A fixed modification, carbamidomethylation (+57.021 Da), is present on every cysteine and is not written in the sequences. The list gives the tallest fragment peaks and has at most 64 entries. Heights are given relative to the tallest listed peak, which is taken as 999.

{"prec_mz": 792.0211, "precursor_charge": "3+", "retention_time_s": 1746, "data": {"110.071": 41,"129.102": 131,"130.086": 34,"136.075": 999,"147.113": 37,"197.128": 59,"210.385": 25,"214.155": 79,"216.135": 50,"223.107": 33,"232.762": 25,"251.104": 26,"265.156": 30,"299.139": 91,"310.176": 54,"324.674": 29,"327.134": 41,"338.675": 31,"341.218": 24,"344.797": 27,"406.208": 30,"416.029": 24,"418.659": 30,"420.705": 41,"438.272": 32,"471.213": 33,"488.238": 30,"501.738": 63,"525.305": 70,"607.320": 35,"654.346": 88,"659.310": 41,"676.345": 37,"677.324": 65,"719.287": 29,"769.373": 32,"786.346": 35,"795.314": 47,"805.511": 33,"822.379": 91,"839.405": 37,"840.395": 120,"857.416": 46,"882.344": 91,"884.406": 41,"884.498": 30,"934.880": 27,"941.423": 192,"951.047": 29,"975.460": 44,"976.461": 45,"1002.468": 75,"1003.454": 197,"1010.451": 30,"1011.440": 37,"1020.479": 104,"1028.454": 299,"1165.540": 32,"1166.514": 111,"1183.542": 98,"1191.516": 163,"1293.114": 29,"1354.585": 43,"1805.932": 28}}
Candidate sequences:
1) QLVEHSYYYYSGDDESKYK, probability 99%
Mods: none
Theoretical neutral mass: 2373.0437 Da
Share of listed intensity explained: 80%
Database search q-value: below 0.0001
Precursor neutral mass: 2373.041 Da
Peak annotations: 147.113 (y1) | 310.176 (y2) | 438.272 (y3) | 525.305 (y4) | 654.346 (y5) | 769.373 (y6) | 884.406 (y7) | 941.423 (y8) | 471.213 (y8^2) | 1028.454 (y9) | 1191.516 (y10) | 1354.585 (y11) | 341.218 (b3) | 607.320 (b5) | 857.416 (b7) | 1020.479 (b8) | 1183.542 (b9) | 129.102 (y1-18) | 130.086 (y1-17) | 1010.451 (y9-18) | 676.345 (b6-18) | 677.324 (b6-17) | 338.675 (b6-18^2) | 839.405 (b7-18) | 840.395 (b7-17) | 1002.468 (b8-18) | 1003.454 (b8-17) | 501.738 (b8-18^2) | 1165.540 (b9-18) | 1166.514 (b9-17) | 214.155 (a2) | 786.346 (p-17^3) | 216.135 (internal SK) | 223.107 (internal SY-28) | 251.104 (internal SY) | 299.139 (internal YY-28) | 327.134 (internal YY) | 110.071 (imm(H)) | 136.075 (imm(Y))

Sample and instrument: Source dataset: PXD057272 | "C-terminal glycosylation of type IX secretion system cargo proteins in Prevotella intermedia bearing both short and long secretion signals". Sample species: Prevotella intermedia ATCC 25611 = DSM 20706. Conditions of this sample: strain: ATCC 25611; medium: brain-heart infusion and tryptic soy broth with hemin, vitamin K and cysteine; time: 24 h growth. Proteins were cut into peptides with trypsin. Data acquired on Orbitrap Fusion Lumos.